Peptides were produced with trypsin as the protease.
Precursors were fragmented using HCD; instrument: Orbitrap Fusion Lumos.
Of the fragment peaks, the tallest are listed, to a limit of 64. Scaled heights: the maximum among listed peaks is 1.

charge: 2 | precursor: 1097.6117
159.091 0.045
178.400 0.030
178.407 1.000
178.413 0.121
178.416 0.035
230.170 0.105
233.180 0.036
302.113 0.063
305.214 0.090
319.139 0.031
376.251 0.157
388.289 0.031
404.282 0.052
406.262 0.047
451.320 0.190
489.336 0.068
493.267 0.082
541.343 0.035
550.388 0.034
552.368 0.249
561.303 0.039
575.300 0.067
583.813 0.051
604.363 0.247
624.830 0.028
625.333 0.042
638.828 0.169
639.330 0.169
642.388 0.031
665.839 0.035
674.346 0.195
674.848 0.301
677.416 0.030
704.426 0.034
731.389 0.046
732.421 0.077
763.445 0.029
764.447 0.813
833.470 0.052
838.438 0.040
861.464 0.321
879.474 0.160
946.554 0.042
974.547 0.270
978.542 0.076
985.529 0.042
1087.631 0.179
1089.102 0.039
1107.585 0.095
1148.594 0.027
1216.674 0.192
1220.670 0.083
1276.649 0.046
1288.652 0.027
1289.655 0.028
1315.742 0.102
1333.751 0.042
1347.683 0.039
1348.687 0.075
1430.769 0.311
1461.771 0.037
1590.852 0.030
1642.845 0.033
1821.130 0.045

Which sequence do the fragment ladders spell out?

From precursor m/z 1097.6117 and charge 2+, the neutral mass comes to 2193.209 Da.

The y-ion series, read from the C-terminus, with a start of 19.018 (water plus a proton):
y1 451.320: +432.302 = K(+304.21)
y2 552.368: +101.048 = T
y4 764.447: +212.079 = a mass that would fit D + P
y5 879.474: +115.027 = D
y6 978.542: +99.068 = V
y7 1107.585: +129.043 = E
y8 1220.670: +113.085 = L/I
y9 1333.751: +113.081 = L/I
y11 1590.852: +257.101 = a mass that would fit A + W, or C(+57.02) + P, or E + Q
What is left from the last y ion to MH+: 603.36 = a mass that would fit L/I + W, after taking off the terminal +304.21

Beginning at a proton (1.007), read the b ions from the N-terminus:
b1 376.251: +375.244 = A with the terminal +304.21
b2 489.336: +113.085 = L/I
b3 604.363: +115.027 = D
b4 732.421: +128.058 = Q
b5 861.464: +129.043 = E
b6 974.547: +113.083 = L/I
b7 1087.631: +113.084 = L/I
b8 1216.674: +129.043 = E
b9 1315.742: +99.068 = V
b10 1430.769: +115.027 = D
b12 1642.845: +212.076 = a mass that would fit D + P
Whole peptide (MH+, less water) minus the last b ion: 533.36 = a mass that would fit K(+304.21) + T

Together the steps give [+304.2071]-ALDQELLEVD[212.076 Da]TK[+304.2071], with each open stretch written as its mass. Mass does not tell L from I, so L stands for either.

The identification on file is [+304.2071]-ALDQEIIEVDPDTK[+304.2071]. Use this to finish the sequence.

Gap 212.076 -> PD (212.080)
The peptide's calculated mass is 2193.203 Da.

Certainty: very high
Peak identities: 764.447: y4; 861.464: b5; 1430.769: b10; 974.547: b6; 552.368: y2; 604.363: b3; 1216.674: b8; 451.320: y1; 1087.631: b7; 879.474: y5; 376.251: b1; 1315.742: b9; 1107.585: y7; 305.214: intact tag; 1220.670: y8; 732.421: b4; 978.542: y6; 489.336: b2; 833.470: a5; 946.554: a6; 1333.751: y9; 1089.102: p-NH3 2+; 704.426: a4; 1642.845: b12; 1590.852: y11